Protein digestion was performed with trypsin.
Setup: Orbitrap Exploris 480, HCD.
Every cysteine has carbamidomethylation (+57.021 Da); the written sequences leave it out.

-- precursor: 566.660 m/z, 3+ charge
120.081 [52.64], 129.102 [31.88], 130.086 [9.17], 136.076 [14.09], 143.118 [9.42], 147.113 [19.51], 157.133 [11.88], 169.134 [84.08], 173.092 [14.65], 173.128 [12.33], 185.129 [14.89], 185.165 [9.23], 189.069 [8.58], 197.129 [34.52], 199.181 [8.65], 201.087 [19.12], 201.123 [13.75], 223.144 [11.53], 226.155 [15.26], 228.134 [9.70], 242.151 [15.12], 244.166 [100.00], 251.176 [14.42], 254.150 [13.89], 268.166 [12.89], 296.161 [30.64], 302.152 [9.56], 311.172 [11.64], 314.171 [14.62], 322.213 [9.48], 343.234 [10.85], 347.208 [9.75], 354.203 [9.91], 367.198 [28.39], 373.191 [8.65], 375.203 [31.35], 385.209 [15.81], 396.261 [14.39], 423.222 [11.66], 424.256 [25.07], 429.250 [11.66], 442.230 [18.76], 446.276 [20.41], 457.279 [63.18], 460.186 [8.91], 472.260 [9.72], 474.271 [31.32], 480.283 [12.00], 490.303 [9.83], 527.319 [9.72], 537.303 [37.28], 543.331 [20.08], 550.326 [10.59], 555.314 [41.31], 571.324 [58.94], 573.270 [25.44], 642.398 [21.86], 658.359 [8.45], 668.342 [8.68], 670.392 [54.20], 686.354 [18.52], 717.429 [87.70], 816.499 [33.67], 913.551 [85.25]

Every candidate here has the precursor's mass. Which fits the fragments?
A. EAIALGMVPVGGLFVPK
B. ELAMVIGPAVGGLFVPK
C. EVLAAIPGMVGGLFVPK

EAIALGMVPVGGLFVPK, choice A. Matched b and y fragment ions: 13 for A, 7 for B and 7 for C.

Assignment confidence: firm
Interpreted peaks: y1 at 147.11; y2 at 244.17; y3 at 343.23; y4 at 490.30; y7 at 717.43; y8 at 816.50; y9 at 913.55; y9++ at 457.28; b2 at 201.09; b3 at 314.17; b4 at 385.21; b6 at 555.31; b7 at 686.35; y1-H2O at 129.10; y1-NH3 at 130.09; y2-H2O at 226.16; b3-H2O at 296.16; b4-H2O at 367.20; b5-H2O at 480.28; b6-H2O at 537.30; b7-H2O at 668.34; a2 at 173.09; a6 at 527.32; a7 at 658.36; internal AI-CO at 157.13; internal VP-CO at 169.13; internal AI at 185.13; internal GM at 189.07; internal VP at 197.13; internal GGL at 228.13; internal ALG at 242.15; internal PVG at 254.15; internal LGM at 302.15; internal PVGG at 311.17; internal ALGM at 373.19; internal GGLF at 375.20; internal PVGGL at 424.26; internal PVGGLF at 571.32; F immonium at 120.08